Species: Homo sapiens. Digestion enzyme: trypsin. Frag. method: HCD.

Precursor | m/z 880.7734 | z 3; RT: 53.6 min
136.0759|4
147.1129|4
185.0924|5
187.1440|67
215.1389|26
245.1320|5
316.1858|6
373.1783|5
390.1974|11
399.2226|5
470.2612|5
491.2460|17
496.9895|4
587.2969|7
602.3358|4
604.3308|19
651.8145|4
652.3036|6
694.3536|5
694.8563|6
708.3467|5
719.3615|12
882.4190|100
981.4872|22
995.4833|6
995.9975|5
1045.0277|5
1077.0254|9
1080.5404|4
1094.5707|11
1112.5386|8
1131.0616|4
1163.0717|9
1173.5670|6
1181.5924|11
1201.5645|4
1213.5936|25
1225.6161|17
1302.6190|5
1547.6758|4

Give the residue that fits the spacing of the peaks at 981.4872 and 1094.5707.
The interval measures 113.0835 and matches leucine or isoleucine (L/I), residue mass 113.0841.

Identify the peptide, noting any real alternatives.
TITTAYYRGAM[Oxidation]GIMLVYDITNEK, very strong, 99%

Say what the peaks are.
882.4190 y7
187.1440 a2
215.1389 b2
1213.5936 y21 2+
981.4872 y8
604.3308 y5
491.2460 y4
1225.6161 y10
719.3615 y6
390.1974 y3
1181.5924 y21-CH4SO 2+
1094.5707 y9
1077.0254 y18 2+
1163.0717 y20 2+
1112.5386 y19 2+
587.2969 y5-NH3
995.4833 y17 2+
316.1858 b3
399.2226 b4-H2O
373.1783 y3-NH3
1045.0277 y18-CH4SO 2+
708.3467 b13 2+
470.2612 b5-H2O
1302.6190 b12
245.1320 int. IM
1080.5404 b10-H2O
651.8145 b12 2+
1131.0616 y20-CH4SO 2+
147.1129 y1
136.0759 Imm-Y

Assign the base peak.
The peak at m/z 882.4190 belongs to y7, i.e. the last 7 residues (YDITNEK), charge 1+.

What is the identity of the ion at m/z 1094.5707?
m/z 1094.5707 corresponds to y9, i.e. the last 9 residues (LVYDITNEK), charge 1+.

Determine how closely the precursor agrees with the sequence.
A theoretical m/z of 880.7731 puts the error at +0.3 ppm.

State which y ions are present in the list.
y1, y3, y4, y5, y6, y7, y8, y9, y10, y17, y18, y19, y20 and y21.